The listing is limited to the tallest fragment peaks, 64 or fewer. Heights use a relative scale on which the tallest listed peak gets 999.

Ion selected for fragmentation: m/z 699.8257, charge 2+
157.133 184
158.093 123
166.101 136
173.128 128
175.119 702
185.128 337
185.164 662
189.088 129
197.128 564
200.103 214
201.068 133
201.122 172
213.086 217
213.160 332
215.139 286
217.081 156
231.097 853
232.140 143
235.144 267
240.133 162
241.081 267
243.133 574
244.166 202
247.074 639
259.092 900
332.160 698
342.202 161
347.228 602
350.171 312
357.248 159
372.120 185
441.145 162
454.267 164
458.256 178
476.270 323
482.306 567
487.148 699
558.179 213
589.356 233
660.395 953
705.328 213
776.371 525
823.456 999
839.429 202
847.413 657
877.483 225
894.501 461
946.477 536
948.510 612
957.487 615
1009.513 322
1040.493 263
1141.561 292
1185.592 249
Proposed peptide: EEMDAYAIESLK (99%)
PTMs: none
Formula: C60H95N13O23S
Calculated mass: 1397.6384 Da
Precursor mass error: -1.1 ppm
Bonds covered: 8 of 11
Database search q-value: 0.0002
Precursor neutral mass: 1397.637 Da
Fragment matches: y7 = 823.456, y6 = 660.395, b2 = 259.092, a2 = 231.097, b4-H2O = 487.148, y3 = 347.228, y8 = 894.501, y4 = 476.270, y9 = 1009.513, b2-H2O = 241.081, y5 = 589.356, b5-H2O = 558.179, b3-H2O = 372.120, y4-H2O = 458.256

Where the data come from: The sample was taken from Pseudomonas aeruginosa PAO1. Sample details: material: cells; medium: M9 minimal medium; time: 16 h (mid-log phase). The enzyme used for digestion was trypsin. Recorded on Q Exactive.